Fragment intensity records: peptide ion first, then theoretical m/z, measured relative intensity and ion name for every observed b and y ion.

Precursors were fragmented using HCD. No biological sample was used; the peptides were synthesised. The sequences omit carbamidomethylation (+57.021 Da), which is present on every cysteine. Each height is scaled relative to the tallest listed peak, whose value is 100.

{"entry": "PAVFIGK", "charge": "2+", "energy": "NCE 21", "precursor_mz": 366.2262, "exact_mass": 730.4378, "peaks": [[147.113, 21, "y1"], [169.097, 62, "b2"], [204.134, 24, "y2"], [268.166, 19, "b3"], [317.218, 17, "y3"], [415.234, 16, "b4"], [464.287, 34, "y4"], [528.318, 5, "b5"], [563.355, 91, "y5"], [585.340, 3, "b6"], [634.392, 100, "y6"]]}

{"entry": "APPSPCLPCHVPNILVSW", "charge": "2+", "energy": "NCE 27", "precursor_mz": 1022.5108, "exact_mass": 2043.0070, "peaks": [[169.097, 47, "b2"], [205.097, 15, "y1"], [266.150, 15, "b3"], [292.129, 41, "y2"], [353.182, 37, "b4"], [391.198, 7, "y3"], [504.282, 7, "y4"], [608.784, 5, "b11(2+)"], [610.265, 6, "b6"], [714.332, 22, "b13(2+)"], [723.349, 40, "b7"], [770.874, 56, "b14(2+)"], [827.416, 100, "b15(2+)"], [828.461, 40, "y7"], [876.950, 78, "b16(2+)"], [920.466, 16, "b17(2+)"], [938.466, 11, "y16(2+)"], [986.992, 53, "y17(2+)"], [1117.492, 17, "b10"], [1216.560, 69, "b11"], [1321.672, 34, "y11"], [1427.656, 5, "b13"], [1434.756, 7, "y12"], [1540.740, 11, "b14"], [1653.824, 10, "b15"], [1691.840, 30, "y14"], [1752.892, 7, "b16"], [1875.924, 29, "y16"]]}

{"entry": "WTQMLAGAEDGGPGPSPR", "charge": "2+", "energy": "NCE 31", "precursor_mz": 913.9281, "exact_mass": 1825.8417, "peaks": [[175.119, 2, "y1"], [272.172, 11, "y2"], [288.134, 7, "b2"], [359.204, 1, "y3"], [416.193, 28, "b3"], [456.257, 6, "y4"], [513.278, 2, "y5"], [520.244, 1, "y11(2+)"], [547.233, 11, "b4"], [584.273, 2, "y13(2+)"], [610.331, 14, "y6"], [660.317, 5, "b5"], [667.352, 7, "y7"], [724.374, 62, "y8"], [731.354, 2, "b6"], [770.365, 1, "y16(2+)"], [788.376, 1, "b7"], [839.401, 20, "y9"], [968.443, 24, "y10"], [1039.480, 20, "y11"], [1096.502, 100, "y12"], [1167.539, 100, "y13"], [1280.623, 42, "y14"], [1411.663, 23, "y15"], [1539.722, 5, "y16"], [1640.770, 3, "y17"]]}

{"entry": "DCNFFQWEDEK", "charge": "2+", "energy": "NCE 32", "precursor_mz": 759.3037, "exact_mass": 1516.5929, "peaks": [[147.113, 19, "y1"], [276.065, 100, "b2"], [276.155, 31, "y2"], [390.108, 46, "b3"], [391.182, 44, "y3"], [520.225, 46, "y4"], [537.176, 32, "b4"], [684.245, 4, "b5"], [706.304, 86, "y5"], [834.363, 36, "y6"], [981.431, 79, "y7"], [998.383, 2, "b7"], [1128.500, 31, "y8"], [1242.543, 33, "y9"]]}

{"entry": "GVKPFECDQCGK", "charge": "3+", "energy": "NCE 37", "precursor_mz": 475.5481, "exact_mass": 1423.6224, "peaks": [[147.113, 25, "y1"], [157.097, 27, "b2"], [204.134, 53, "y2"], [285.192, 2, "b3"], [364.165, 100, "y3"], [382.245, 11, "b4"], [384.144, 5, "y6(2+)"], [492.223, 33, "y4"], [529.313, 26, "b5"], [570.726, 12, "y9(2+)"], [607.250, 66, "y5"], [634.774, 11, "y10(2+)"], [658.356, 11, "b6"], [767.281, 46, "y6"], [896.324, 21, "y7"], [1043.392, 21, "y8"], [1140.445, 18, "y9"]]}

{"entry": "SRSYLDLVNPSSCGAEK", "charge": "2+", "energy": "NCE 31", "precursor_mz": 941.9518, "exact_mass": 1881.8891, "peaks": [[147.113, 17, "y1"], [244.140, 4, "b2"], [276.155, 14, "y2"], [347.193, 5, "y3"], [404.214, 8, "y4"], [494.236, 4, "b4"], [564.245, 16, "y5"], [607.320, 7, "b5"], [651.277, 17, "y6"], [722.347, 79, "b6"], [738.309, 6, "y7"], [835.361, 75, "y8"], [934.499, 62, "b8"], [949.404, 52, "y9"], [1048.542, 100, "b9"], [1161.557, 22, "y11"], [1232.627, 16, "b11"], [1319.659, 5, "b12"], [1607.748, 5, "b15"]]}

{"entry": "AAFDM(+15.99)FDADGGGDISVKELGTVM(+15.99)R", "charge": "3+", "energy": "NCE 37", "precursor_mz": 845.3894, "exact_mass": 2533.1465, "peaks": [[143.081, 59, "b2"], [175.119, 100, "y1"], [290.150, 21, "y5(2+)"], [290.150, 21, "b3"], [322.154, 11, "y2"], [405.177, 40, "b4"], [421.223, 9, "y3"], [475.260, 28, "y8(2+)"], [522.270, 11, "y4"], [552.212, 16, "b5"], [568.311, 10, "y10(2+)"], [579.292, 81, "y5"], [624.853, 18, "y11(2+)"], [692.376, 65, "y6"], [710.877, 11, "y13(2+)"], [767.898, 55, "y15(2+)"], [821.419, 82, "y7"], [825.412, 31, "y16(2+)"], [860.930, 19, "y17(2+)"], [918.444, 29, "y18(2+)"], [949.514, 77, "y8"], [991.978, 13, "y19(2+)"], [1048.582, 19, "y9"], [1135.614, 63, "y10"], [1420.746, 10, "y13"], [1534.789, 12, "y15"]]}

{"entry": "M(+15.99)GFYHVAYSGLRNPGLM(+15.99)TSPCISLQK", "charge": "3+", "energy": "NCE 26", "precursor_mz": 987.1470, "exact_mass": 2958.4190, "peaks": [[147.113, 5, "y1"], [205.064, 4, "b2"], [275.171, 6, "y2"], [352.133, 11, "b3"], [388.255, 5, "y3"], [475.287, 6, "y4"], [515.196, 3, "b4"], [588.372, 2, "y5"], [652.255, 12, "b5"], [699.835, 2, "b12(2+)"], [748.402, 3, "y6"], [751.323, 11, "b6"], [756.856, 4, "b13(2+)"], [822.360, 5, "b7"], [833.893, 2, "b15(2+)"], [845.455, 6, "y7"], [890.435, 4, "b16(2+)"], [932.487, 3, "y8"], [944.493, 11, "y17(2+)"], [963.953, 3, "b17(2+)"], [985.424, 3, "b8"], [988.009, 100, "y18(2+)"], [1014.477, 3, "b18(2+)"], [1033.535, 3, "y9"], [1057.993, 7, "b19(2+)"], [1069.540, 4, "y19(2+)"], [1105.059, 22, "y20(2+)"], [1154.593, 14, "y21(2+)"], [1223.122, 5, "y22(2+)"], [1304.654, 3, "y23(2+)"], [1447.728, 4, "y13"]]}

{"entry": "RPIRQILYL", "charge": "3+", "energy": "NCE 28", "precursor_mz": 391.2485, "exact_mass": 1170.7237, "peaks": [[132.102, 28, "y1"], [254.161, 1, "b2"], [262.177, 2, "b4(2+)"], [295.165, 10, "y2"], [326.206, 14, "b5(2+)"], [367.245, 1, "b3"], [382.748, 45, "b6(2+)"], [439.290, 100, "b7(2+)"], [520.822, 56, "b8(2+)"], [521.333, 30, "y4"], [523.346, 1, "b4"], [651.405, 1, "b5"], [764.489, 2, "b6"], [877.573, 3, "b7"]]}

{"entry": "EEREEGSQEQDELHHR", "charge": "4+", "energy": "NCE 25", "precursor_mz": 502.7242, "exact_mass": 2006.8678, "peaks": [[175.119, 12, "y1"], [312.178, 9, "y2"], [397.855, 12, "y9(3+)"], [403.699, 19, "y6(2+)"], [449.237, 13, "y3"], [467.728, 36, "y7(2+)"], [532.249, 100, "y8(2+)"], [596.279, 43, "y9(2+)"], [639.795, 14, "y10(2+)"], [668.305, 18, "y11(2+)"]]}